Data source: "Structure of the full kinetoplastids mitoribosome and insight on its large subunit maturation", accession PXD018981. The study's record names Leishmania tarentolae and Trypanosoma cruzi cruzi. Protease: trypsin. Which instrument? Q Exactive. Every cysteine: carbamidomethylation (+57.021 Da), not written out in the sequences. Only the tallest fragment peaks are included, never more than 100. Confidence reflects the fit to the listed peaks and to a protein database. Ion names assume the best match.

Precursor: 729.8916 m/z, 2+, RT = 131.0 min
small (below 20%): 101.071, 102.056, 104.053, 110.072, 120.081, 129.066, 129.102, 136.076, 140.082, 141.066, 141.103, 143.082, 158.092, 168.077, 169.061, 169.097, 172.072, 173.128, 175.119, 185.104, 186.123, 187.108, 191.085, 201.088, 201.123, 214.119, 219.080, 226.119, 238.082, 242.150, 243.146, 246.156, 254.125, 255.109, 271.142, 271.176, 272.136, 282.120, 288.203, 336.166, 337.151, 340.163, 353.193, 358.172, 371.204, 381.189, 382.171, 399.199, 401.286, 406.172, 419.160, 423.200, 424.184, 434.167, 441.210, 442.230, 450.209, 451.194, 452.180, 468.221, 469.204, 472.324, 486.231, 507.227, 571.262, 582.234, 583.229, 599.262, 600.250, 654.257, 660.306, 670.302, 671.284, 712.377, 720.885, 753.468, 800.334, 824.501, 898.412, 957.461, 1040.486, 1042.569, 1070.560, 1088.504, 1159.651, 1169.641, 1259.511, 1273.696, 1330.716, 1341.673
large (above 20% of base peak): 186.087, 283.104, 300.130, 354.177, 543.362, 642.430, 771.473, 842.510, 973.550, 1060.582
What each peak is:
y1 +R: 175.12
y2 +L: 288.20
y3 +I: 401.29
y4 +A: 472.32
y5 +A: 543.36
y6 +V: 642.43
y7 +E: 771.47
y8 +A: 842.51
y9 +M: 973.55
y10 +S: 1060.58
y11 +V: 1159.65
y12 +N: 1273.70
y13 +G: 1330.72
b2 +QG: 186.09
b3 +N: 300.13
b4 +V: 399.20
b5 +S: 486.23
y2-17: 271.18
y7-18: 753.47
y8-18: 824.50
y10-18: 1042.57
b2-18: 168.08
b2-17: 169.06
b3-18: 282.12
b3-17: 283.10
b4-18: 381.19
b4-17: 382.17
b5-18: 468.22
b5-17: 469.20
b6-18: 599.26
b6-17: 600.25
b7-18: 670.30
b7-17: 671.28
b9-18: 898.41
b11-18: 1040.49
a1: 101.07
a2: 158.09
a3: 272.14
a4: 371.20
parent-18(2+): 720.89
int AA: 143.08
int VS-18: 169.10
int GN: 172.07
int NV-28: 186.12
int VS: 187.11
int SM-28: 191.09
int AE: 201.09
int NV: 214.12
int SM: 219.08
int VAA: 242.15
int GNV: 271.14
int GNVS: 358.17
int SMAE: 419.16
imm(E): 102.06
imm(M): 104.05
Rank 1: QGNVSMAEVAAILR, 0.99
Calculated mass: 1457.7660 Da
Precursor error: +1.8 ppm
Bonds covered: 13 of 13
Protein match: Uncharacterized protein (LtaPh_2209500, A0A640KGX4)
Residues: 907-920
Precursor neutral mass: 1457.769 Da